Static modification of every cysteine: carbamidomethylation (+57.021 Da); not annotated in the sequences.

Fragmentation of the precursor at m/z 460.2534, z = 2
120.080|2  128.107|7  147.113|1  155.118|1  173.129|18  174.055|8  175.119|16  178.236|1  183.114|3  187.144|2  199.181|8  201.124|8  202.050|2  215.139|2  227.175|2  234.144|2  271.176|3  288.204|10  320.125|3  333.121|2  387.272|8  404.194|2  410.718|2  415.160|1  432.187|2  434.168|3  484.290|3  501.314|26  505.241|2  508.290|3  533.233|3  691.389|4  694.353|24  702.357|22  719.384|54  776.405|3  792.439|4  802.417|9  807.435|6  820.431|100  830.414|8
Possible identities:
  VTW[+31.9898]NVIR, 90%
Modifications: dioxidation on W3 | Chemical formula: C41H66N12O12 | Monoisotopic mass: 918.4923 Da | Share of listed intensity explained: 76% | Cleavages seen: 6 of 6 | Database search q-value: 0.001 | Observed mass: 918.492 Da
Peak assignments:
y6	820.431
y5	719.384
y4	501.314
y5-NH3	702.357
a2	173.129
y1	175.119
y2	288.204
y6-H2O	802.417
b2	201.124
y3	387.272
b4	533.233
int. TW[+31.9898]	320.125
int. TW[+31.9898]N	434.168
y4-NH3	484.290
b2-H2O	183.114
y2-NH3	271.176
a4	505.241
y6^2+	410.718
int. W[+31.9898]N	333.121
int. W[+31.9898]NV	432.187

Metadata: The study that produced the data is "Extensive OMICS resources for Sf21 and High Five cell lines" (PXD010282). The study's record names Spodoptera frugiperda and Trichoplusia ni. Sample conditions: strain: High Five; material: cells; extract: tryptic peptides, high pH reversed-phase prefractionated; method: MaxQuant Andromeda peak list, HCD FTMS. Peptides were produced with trypsin as the protease. These are deconvoluted peaks, so an ion of higher charge, the precursor included, can appear at its 1+ m/z.